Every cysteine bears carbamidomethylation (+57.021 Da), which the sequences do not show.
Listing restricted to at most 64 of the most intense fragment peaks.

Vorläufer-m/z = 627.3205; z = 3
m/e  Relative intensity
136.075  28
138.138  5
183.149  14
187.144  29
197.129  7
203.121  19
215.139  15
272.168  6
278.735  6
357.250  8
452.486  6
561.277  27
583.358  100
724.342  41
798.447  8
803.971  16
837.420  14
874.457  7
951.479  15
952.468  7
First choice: [Carbamyl]-RFVDYINMSQPITPR
Chance of being right: 80%
Lower-ranked matches: anything else, 20%
Neutral mass: 1878.940 Da
Ions assigned: 136.075 imm(Y); 187.144 internal-IT-28; 197.129 internal-IT-18; 215.139 internal-IT; 272.168 y2; 561.277 b4; 583.358 y5; 724.342 b5; 798.447 y7; 837.420 b6; 951.479 b7

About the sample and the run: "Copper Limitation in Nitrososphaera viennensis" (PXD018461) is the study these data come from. Taxonomy: Nitrososphaera viennensis EN76. Sample conditions: strain: EN76; material: cells; treatment: copper limitation (TETA chelator); time: 13 days; extract: TRIzol protein extract. The peptides result from digestion with trypsin. Acquisition was done on Q Exactive Plus. Charge deconvolution was applied to those fragments whose charge was readable.